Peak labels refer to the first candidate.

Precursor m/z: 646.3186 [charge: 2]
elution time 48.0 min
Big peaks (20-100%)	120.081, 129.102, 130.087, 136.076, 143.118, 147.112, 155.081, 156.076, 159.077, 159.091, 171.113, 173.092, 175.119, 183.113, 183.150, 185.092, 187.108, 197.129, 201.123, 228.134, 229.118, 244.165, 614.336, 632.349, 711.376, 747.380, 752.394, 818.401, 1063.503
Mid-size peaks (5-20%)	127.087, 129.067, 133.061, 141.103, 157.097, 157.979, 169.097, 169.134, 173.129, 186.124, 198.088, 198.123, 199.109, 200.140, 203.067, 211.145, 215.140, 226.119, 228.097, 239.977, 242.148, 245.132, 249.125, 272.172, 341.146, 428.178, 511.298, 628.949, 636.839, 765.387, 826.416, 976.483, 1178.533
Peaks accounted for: 175.119 (y1) | 632.349 (y5) | 747.380 (y6) | 818.401 (y7) | 976.483 (y9) | 1063.503 (y10) | 1178.533 (y11) | 229.118 (b2) | 614.336 (y5-H2O) | 201.123 (a2) | 159.091 (immonium W)
Proposed peptides:
* LDSGTADGTWLR | secure
Chemical formula: C55H86N16O20 | Monoisotopic mass: 1290.6204 Da | Precursor error: +1.7 ppm | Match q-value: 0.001 | Peptide ends: one end was not made by the enzyme | Residues the ladder does not order: G4-T5, G8-L11

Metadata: Sample details: material: conidial surface peptides (trypsin shaving); medium: potato dextrose agar. Proteins were digested with trypsin. Instrument for these spectra: Q Exactive HF.